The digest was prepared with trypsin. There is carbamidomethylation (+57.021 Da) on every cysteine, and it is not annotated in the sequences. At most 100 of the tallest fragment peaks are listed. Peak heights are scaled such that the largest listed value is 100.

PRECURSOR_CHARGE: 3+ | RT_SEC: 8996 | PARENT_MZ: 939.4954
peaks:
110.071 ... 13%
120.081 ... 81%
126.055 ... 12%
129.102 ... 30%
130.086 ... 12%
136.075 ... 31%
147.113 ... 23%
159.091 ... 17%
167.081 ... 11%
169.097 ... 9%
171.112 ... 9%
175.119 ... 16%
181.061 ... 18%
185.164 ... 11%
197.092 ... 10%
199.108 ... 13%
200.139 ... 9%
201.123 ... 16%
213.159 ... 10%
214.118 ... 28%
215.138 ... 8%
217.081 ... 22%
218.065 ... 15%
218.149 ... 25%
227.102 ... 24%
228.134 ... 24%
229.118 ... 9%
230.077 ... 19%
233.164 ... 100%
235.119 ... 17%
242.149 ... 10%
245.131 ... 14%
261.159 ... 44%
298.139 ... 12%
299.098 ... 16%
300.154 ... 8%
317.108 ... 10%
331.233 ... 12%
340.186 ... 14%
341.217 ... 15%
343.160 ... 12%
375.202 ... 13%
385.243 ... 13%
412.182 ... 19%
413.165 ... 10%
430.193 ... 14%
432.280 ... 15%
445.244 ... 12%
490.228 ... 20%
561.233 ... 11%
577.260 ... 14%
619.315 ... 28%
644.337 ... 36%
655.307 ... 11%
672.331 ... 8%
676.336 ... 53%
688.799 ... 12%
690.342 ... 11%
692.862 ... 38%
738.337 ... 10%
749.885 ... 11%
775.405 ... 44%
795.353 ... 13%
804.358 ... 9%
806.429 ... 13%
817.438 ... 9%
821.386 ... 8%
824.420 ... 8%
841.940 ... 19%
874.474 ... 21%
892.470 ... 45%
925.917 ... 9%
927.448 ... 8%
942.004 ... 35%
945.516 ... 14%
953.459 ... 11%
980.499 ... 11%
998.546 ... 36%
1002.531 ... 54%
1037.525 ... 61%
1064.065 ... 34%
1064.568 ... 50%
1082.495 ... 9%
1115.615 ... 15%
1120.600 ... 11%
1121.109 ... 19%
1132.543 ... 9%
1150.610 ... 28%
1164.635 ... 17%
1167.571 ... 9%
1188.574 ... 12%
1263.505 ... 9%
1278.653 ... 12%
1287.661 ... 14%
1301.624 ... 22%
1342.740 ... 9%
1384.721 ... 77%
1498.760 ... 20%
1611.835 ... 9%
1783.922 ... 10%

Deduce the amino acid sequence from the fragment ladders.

Converting the precursor at m/z 939.4954 (3+) to neutral mass gives 2815.464 Da.

With water plus a proton (19.018) as the starting point, the y ladder from the C-terminus reads:
y1 147.113: +128.095 = K
y2 218.149: +71.036 = A
y3 331.233: +113.084 = L/I
y4 432.280: +101.047 = T
y ion 817.438: +385.158 = a gap that this step does not resolve
y ion 980.499: +163.061 = Y
y ion 1037.525: +57.026 = G
y ion 1150.610: +113.085 = L/I
y ion 1287.661: +137.051 = H
y ion 1384.721: +97.060 = P
y ion 1498.760: +114.039 = N
y ion 1611.835: +113.075 = L/I
y ion 1783.922: +172.087 = a mass that would fit A + T
Difference between MH+ and the last y ion: 1032.55 = a gap that this step does not resolve

b ladder, starting at 1.007 for a proton, read from the N-terminus:
b2 261.159: +260.152 = a mass that would fit F + L/I
b3 375.202: +114.043 = N
b4 490.228: +115.026 = D
b5 577.260: +87.032 = S
b6 690.342: +113.082 = L/I
b7 821.386: +131.044 = M

The complement of y 1783.922 lies 212.17 from b 821.386: a mass that would fit L/I + V

Combined: {260.152}NDSLM{212.17}{172.087}LNPHLGY{385.158}TLAK. These steps give only the mass of each gap. Leu and Ile weigh the same, so both are written L.

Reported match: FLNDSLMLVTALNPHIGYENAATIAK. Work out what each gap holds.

FL weighs 260.152, for the gap of 260.152.
LV weighs 212.152, for the gap of 212.17.
TA weighs 172.085, for the gap of 172.087.
ENAA weighs 385.160, for the gap of 385.158.
Peptide mass: 2815.458 Da (calculated).

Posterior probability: 99%
Identified fragments: 233.164 (a(2)), 120.081 (imm F), 1384.721 (y(13)), 1037.525 (y(10)), 1064.568 (y(20)^2+ isotope), 892.470 (y(17)^2+), 261.159 (b(2)), 692.862 (y(13)^2+), 644.337 (y(12)^2+), 998.546 (y(19)^2+), 942.004 (y(18)^2+), 1064.065 (y(20)^2+), 136.075 (imm Y), 129.102 (y(1)-H2O), 1150.610 (y(11)), 218.149 (y(2)), 228.134 (int(LN)), 147.113 (y(1)), 1498.760 (y(14)), 490.228 (b(4)), 230.077 (int(ND)), 841.940 (y(16)^2+), 1121.109 (y(21)^2+ isotope), 235.119 (int(PH)), 201.123 (y(2)-NH3), 299.098 (int(NDS-H2O)), 432.280 (y(4)), 1287.661 (y(12)), 245.131 (int(LM)), 430.193 (int(LNDS)), 577.260 (b(5)), 110.071 (imm H), 375.202 (b(3)), 385.243 (int(LVTA)), 806.429 (y(15)^2+), 343.160 (int(LND)), 1278.653 (y(24)^2+), 445.244 (int(SLML)), 130.086 (y(1)-NH3), 331.233 (y(3)), 749.885 (y(14)^2+), 690.342 (b(6)), 980.499 (y(9)), 185.164 (int(LV-CO)), 1120.600 (y(21)^2+), 1783.922 (y(17)), 317.108 (int(NDS)), 213.159 (int(LV)), 1611.835 (y(15)), 171.112 (int(IG)), 804.358 (b(7)-NH3), 200.139 (y(2)-H2O), 817.438 (y(8)), 215.138 (int(TI)), 672.331 (b(6)-H2O), 821.386 (b(7))